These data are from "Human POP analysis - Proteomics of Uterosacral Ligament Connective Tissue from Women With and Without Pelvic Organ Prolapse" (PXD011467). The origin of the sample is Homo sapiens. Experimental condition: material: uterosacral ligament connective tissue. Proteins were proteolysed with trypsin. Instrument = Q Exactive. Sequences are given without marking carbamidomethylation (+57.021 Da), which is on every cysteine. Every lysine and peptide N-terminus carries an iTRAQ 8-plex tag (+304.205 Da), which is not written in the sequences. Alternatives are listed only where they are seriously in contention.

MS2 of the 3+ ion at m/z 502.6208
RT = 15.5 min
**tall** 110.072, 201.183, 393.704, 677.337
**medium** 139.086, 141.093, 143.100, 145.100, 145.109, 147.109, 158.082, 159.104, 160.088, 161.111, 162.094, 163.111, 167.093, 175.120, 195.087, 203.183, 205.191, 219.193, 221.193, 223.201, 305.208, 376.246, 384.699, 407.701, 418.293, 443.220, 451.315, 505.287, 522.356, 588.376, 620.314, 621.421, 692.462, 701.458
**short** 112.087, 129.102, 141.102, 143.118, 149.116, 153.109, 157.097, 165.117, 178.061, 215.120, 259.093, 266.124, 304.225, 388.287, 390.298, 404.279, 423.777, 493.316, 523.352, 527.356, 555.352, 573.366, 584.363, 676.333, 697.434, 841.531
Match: AEDGHAVAK (confidence 0.99)
Calculated mass: 1504.8459 Da | Error: -3.5 ppm | Protein: Lamin-B2 (LMNB2, Q03252) | Taxon: Homo sapiens | Neutral mass: 1504.841 Da | Order not shown by the fragments: none
Ion assignments:
* 451.315 = y1
* 522.356 = y2
* 621.421 = y3
* 692.462 = y4
* 376.246 = b1
* 505.287 = b2
* 620.314 = b3
* 677.337 = b4
* 407.701 = b5++
* 443.220 = b6++
* 266.124 = int GHA
* 110.072 = H immonium
* 305.208 = cleaved tag